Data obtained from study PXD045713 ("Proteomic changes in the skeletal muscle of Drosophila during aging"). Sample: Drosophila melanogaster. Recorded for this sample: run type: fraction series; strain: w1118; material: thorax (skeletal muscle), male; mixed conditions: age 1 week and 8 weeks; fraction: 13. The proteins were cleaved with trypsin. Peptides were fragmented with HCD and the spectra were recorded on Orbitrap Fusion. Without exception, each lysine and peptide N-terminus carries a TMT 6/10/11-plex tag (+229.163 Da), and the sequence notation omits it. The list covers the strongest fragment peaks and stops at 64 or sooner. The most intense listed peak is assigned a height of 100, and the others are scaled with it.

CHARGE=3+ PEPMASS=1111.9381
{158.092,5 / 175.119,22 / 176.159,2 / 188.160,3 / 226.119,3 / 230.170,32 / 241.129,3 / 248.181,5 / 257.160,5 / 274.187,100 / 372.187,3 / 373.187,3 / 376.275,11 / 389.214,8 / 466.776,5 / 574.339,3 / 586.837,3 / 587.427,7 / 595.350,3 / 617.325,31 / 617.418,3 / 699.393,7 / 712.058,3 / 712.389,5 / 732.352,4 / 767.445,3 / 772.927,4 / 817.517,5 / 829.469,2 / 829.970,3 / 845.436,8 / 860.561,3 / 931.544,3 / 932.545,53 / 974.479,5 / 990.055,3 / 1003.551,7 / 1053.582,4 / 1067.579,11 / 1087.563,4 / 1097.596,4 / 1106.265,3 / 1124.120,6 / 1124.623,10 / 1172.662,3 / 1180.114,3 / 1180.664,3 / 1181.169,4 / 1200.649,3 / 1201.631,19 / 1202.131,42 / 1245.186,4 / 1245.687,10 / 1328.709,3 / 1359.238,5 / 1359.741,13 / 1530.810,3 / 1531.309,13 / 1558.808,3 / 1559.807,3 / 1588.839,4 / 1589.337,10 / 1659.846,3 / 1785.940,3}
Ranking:
#1 KTEDTRPQFITTEQLIELDVEDVR - secure
Modifications: only the fixed ones
Formula: C140[13C]8H243N35[15N]2O49
Monoisotopic mass: 3332.7869 Da
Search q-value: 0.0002
Source protein: Titin (sls, Q9I7U4)
Observed mass: 3332.792 Da
Residues the ladder does not order: T2-E3, T5-R6, P7-I10, T12-E13, V20-E21
Peak identities:
{158.092,5 <y1-NH3> / 175.119,22 <y1> / 176.159,2 <?> / 188.160,3 <?> / 226.119,3 <PQ internal> / 230.170,32 <cleaved tag> / 241.129,3 <?> / 248.181,5 <?> / 257.160,5 <y2-NH3> / 274.187,100 <y2> / 372.187,3 <y3-NH3> / 373.187,3 <PQF internal> / 376.275,11 <?> / 389.214,8 <y3> / 466.776,5 <b4++> / 574.339,3 <?> / 586.837,3 <b6-NH3++> / 587.427,7 <b1> / 595.350,3 <b6++> / 617.325,31 <y5> / 617.418,3 <?> / 699.393,7 <b8-NH3++> / 712.058,3 <?> / 712.389,5 <?> / 732.352,4 <y6> / 767.445,3 <?> / 772.927,4 <b9-NH3++> / 817.517,5 <b3> / 829.469,2 <b10-NH3++> / 829.970,3 <b10-NH3++ 13C> / 845.436,8 <y7> / 860.561,3 <?> / 931.544,3 <?> / 932.545,53 <b4> / 974.479,5 <y8> / 990.055,3 <?> / 1003.551,7 <b13++> / 1053.582,4 <?> / 1067.579,11 <b14++> / 1087.563,4 <y9> / 1097.596,4 <?> / 1106.265,3 <precursor-NH3+++> / 1124.120,6 <b15++> / 1124.623,10 <b15++ 13C> / 1172.662,3 <b6-NH3> / 1180.114,3 <?> / 1180.664,3 <b16++> / 1181.169,4 <b16++ 13C> / 1200.649,3 <y10> / 1201.631,19 <y20++> / 1202.131,42 <y20++ 13C> / 1245.186,4 <b17++> / 1245.687,10 <b17++ 13C> / 1328.709,3 <y11> / 1359.238,5 <b19++> / 1359.741,13 <b19++ 13C> / 1530.810,3 <b22++> / 1531.309,13 <?> / 1558.808,3 <y13> / 1559.807,3 <y13 13C> / 1588.839,4 <?> / 1589.337,10 <?> / 1659.846,3 <y14> / 1785.940,3 <?>}